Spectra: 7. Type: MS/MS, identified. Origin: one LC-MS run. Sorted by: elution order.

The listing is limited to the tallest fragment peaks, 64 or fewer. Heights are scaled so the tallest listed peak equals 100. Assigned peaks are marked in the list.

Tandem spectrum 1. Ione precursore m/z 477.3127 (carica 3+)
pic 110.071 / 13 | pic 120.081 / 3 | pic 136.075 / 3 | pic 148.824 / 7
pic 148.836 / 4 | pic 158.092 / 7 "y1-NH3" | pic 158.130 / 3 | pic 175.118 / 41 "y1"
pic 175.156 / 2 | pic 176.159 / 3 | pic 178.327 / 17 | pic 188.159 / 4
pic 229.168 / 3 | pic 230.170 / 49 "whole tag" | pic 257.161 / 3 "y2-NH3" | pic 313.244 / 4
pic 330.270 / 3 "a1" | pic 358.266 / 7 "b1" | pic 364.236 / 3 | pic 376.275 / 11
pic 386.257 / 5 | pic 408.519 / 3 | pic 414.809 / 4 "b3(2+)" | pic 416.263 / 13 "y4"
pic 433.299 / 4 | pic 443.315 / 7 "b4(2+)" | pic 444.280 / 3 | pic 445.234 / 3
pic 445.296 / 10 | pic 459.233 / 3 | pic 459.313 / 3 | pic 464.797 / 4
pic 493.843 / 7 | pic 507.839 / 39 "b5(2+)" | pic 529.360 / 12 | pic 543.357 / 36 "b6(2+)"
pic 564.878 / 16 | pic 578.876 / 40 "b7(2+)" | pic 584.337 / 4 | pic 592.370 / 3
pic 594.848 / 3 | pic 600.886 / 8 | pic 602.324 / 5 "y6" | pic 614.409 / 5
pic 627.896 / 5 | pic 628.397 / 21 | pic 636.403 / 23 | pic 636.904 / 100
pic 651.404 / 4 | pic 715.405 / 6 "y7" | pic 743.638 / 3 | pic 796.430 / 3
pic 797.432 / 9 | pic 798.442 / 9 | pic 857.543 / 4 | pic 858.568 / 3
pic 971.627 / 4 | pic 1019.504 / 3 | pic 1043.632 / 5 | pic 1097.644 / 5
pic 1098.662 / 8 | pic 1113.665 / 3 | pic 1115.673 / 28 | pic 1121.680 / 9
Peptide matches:
1. [TMT6plex]-KK[TMT6plex]LGEAAVR 85%
2. K[TMT6plex]K[TMT6plex]LGEAAVR 10%
Too few site-determining ions to place the modification firmly.
Elemental formula: C58[13C]8H118N16[15N]2O16
Mass error: -1.4 ppm
Backbone bonds with an ion: 8 of 8
Precursor neutral mass: 1428.916 Da

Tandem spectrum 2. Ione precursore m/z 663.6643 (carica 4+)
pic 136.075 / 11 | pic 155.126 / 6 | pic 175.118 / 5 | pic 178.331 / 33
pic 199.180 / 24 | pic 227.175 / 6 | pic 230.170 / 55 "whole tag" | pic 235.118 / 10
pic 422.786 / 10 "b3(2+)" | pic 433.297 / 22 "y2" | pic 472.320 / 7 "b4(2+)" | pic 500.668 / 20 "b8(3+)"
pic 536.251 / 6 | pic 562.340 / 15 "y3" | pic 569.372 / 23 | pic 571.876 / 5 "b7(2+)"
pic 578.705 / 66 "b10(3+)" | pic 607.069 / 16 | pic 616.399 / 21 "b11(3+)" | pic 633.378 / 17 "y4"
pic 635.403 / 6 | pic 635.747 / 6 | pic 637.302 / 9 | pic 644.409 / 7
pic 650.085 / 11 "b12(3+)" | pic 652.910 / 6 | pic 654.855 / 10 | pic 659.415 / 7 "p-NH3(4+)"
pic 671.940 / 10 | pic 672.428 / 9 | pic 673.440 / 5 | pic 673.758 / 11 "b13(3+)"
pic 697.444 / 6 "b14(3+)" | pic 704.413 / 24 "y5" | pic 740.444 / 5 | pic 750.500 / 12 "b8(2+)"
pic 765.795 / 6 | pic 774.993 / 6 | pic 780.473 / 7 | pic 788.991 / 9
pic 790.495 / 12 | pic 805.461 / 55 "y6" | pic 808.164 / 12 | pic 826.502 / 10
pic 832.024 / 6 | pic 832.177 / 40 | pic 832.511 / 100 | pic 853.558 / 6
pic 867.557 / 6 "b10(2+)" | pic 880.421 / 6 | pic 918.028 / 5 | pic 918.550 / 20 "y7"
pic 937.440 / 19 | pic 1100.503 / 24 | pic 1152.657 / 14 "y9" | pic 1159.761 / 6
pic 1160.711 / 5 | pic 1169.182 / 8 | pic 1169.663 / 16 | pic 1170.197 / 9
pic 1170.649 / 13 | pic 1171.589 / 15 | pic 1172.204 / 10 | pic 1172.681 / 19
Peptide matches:
1. [TMT6plex]-KK[TMT6plex]EVAGAK[TMT6plex]PHITAAEGK[TMT6plex] 85%
2. K[TMT6plex]K[TMT6plex]EVAGAK[TMT6plex]PHITAAEGK[TMT6plex] 15%
Too few site-determining ions to place the modification firmly.
Elemental formula: C108[13C]16H211N27[15N]4O31
Mass error: -0.9 ppm
Backbone bonds with an ion: 10 of 16
Precursor neutral mass: 2650.628 Da

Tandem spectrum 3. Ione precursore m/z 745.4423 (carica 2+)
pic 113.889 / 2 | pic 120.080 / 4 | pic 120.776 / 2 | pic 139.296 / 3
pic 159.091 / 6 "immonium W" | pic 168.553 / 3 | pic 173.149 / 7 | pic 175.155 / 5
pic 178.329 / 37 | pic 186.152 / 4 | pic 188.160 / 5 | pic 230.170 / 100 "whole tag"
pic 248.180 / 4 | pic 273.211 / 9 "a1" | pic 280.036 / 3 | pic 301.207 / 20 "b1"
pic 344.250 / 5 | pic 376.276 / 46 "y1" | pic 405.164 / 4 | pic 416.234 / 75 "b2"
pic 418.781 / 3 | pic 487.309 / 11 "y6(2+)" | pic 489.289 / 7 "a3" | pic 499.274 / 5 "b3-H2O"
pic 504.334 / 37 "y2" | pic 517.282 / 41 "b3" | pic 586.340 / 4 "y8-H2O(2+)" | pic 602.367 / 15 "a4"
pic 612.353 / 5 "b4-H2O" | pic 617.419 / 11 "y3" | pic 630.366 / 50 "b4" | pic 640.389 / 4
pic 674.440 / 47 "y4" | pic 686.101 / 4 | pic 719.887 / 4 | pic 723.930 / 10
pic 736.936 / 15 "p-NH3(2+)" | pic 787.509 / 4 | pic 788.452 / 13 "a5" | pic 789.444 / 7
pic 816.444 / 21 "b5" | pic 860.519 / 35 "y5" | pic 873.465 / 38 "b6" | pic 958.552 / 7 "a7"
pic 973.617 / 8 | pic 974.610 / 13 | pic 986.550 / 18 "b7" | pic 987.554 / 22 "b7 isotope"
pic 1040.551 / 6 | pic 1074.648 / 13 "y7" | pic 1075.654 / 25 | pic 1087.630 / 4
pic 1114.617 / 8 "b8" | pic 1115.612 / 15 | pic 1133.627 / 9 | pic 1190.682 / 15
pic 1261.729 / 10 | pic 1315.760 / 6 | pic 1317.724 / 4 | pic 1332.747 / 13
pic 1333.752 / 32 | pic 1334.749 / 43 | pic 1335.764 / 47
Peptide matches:
1. [TMT6plex]-ADTLWGIQK[TMT6plex] 99%
Elemental formula: C63[13C]8H114N14[15N]2O18
Mass error: -0.4 ppm
Backbone bonds with an ion: 8 of 8
Precursor neutral mass: 1488.870 Da

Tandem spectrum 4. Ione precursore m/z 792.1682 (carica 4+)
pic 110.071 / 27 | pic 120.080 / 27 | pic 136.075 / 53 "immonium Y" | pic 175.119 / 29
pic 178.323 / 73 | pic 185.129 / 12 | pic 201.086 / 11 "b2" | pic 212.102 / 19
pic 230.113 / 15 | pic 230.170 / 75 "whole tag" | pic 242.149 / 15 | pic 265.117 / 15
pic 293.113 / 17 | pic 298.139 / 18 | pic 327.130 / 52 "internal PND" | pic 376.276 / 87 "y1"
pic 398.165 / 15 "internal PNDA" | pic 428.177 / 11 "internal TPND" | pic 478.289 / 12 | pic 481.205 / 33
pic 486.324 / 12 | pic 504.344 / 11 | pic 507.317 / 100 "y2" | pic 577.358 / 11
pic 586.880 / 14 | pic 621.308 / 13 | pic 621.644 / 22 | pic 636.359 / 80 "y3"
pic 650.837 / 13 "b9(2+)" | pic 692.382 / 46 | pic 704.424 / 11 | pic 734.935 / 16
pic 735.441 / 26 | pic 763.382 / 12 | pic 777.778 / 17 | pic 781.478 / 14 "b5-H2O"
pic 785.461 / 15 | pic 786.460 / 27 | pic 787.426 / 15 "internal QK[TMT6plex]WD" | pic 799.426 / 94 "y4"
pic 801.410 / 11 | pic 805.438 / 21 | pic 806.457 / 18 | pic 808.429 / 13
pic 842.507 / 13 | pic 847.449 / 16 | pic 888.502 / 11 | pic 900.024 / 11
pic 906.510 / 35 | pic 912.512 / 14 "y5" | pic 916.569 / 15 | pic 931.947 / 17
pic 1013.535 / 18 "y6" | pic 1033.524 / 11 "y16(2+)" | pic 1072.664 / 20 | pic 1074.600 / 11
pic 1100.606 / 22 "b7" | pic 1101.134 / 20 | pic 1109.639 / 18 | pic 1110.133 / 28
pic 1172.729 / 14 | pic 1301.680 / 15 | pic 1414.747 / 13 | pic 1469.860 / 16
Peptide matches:
1. EAIQK[TMT6plex]WDEALQLTPNDATLYEMK[TMT6plex] 90%
Elemental formula: C136[13C]8H227N31[15N]2O44S
Mass error: -1.0 ppm
Backbone bonds with an ion: 9 of 22
Precursor neutral mass: 3164.644 Da

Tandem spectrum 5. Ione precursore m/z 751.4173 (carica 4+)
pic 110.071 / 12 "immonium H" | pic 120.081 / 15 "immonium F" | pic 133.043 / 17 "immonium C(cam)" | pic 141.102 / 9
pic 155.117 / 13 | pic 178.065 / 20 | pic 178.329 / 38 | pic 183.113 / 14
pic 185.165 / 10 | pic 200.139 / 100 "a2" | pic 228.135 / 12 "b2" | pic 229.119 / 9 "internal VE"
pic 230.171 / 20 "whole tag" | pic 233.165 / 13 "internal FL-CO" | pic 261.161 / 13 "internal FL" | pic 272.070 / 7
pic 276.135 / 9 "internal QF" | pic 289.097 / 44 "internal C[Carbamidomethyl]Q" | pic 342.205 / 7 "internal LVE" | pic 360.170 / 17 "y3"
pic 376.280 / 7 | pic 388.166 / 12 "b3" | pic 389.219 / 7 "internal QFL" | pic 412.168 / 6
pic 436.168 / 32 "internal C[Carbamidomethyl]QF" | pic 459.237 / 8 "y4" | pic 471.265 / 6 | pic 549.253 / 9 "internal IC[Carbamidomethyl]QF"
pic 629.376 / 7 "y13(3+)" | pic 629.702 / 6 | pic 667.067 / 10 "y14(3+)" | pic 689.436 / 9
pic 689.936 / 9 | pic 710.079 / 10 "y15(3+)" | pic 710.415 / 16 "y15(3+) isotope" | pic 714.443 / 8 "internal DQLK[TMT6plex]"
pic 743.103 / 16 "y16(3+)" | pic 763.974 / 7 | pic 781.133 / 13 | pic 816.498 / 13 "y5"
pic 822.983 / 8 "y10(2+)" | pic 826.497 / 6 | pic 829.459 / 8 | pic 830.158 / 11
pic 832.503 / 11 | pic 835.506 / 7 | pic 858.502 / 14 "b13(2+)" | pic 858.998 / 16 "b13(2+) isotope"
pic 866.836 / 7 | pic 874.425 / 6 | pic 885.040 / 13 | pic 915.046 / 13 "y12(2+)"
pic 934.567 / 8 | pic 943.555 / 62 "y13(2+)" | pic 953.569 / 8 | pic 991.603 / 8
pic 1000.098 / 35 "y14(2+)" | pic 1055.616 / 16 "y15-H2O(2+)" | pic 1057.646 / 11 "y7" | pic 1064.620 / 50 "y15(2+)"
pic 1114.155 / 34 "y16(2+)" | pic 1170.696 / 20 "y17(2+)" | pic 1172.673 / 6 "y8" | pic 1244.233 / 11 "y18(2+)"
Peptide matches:
1. NIC[Carbamidomethyl]QFLVEIGLAK[TMT6plex]DDQLK[TMT6plex]VHGF 99%
Elemental formula: C131[13C]8H222N32[15N]2O37S
Mass error: -2.1 ppm
Backbone bonds with an ion: 16 of 21
Precursor neutral mass: 3001.640 Da

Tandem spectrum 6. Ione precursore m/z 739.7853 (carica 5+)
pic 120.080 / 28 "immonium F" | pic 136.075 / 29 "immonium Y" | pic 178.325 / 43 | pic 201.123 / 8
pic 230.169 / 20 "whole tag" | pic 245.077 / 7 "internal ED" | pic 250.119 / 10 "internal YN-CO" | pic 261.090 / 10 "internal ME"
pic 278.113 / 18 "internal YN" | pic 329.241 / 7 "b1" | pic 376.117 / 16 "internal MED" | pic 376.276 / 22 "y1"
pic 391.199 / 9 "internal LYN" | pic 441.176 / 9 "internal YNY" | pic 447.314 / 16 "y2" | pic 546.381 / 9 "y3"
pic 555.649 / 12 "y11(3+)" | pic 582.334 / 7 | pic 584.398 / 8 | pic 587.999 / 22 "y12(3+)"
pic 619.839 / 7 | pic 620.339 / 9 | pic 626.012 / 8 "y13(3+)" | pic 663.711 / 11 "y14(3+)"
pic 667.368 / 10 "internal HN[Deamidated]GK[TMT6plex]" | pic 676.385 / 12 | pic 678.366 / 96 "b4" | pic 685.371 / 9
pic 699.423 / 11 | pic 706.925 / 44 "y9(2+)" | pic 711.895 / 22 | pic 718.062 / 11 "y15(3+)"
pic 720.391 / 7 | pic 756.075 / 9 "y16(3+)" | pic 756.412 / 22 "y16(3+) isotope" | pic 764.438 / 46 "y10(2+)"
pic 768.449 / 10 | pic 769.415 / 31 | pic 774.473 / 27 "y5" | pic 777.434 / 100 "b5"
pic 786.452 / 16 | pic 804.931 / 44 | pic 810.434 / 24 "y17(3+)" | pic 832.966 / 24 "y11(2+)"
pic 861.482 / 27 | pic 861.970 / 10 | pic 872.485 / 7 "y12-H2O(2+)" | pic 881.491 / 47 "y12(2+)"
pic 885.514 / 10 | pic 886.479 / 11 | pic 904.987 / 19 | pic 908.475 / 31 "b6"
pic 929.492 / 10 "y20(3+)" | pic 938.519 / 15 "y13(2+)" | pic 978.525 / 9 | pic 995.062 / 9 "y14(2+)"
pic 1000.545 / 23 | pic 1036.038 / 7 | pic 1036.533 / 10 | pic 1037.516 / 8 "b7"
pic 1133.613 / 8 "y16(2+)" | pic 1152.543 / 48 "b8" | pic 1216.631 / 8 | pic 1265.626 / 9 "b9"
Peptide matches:
1. [TMT6plex]-VFSDVMEDLYNYINPHN[Deamidated]GK[TMT6plex]HSPMVAK[TMT6plex] via the M+1 peak 90%
Elemental formula: C158[13C]12H260N37[15N]3O47S2
Backbone bonds with an ion: 19 of 25
Precursor neutral mass: 3693.890 Da (M+1 peak)

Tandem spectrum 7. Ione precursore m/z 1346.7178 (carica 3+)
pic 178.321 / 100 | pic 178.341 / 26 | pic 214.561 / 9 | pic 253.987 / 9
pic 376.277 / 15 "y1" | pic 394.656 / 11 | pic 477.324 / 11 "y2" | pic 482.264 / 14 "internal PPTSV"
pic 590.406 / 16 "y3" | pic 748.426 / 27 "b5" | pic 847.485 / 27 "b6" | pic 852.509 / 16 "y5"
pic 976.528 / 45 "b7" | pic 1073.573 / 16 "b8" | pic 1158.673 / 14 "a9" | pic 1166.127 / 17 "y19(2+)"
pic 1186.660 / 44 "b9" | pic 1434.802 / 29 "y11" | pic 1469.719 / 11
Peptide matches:
1. [TMT6plex]-ANYGLVEPIPFEFPPTSVQWTPETLAAFDLTK[TMT6plex] via the M+1 peak 90%
Elemental formula: C186[13C]8H288N38[15N]2O53
Backbone bonds with an ion: 11 of 31
Precursor neutral mass: 4037.132 Da (M+1 peak)

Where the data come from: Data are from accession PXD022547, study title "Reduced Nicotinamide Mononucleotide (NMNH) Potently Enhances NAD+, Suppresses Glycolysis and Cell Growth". Biological source: Homo sapiens. The protease here was trypsin. Instrument = Orbitrap Fusion Lumos; fragmentation = HCD.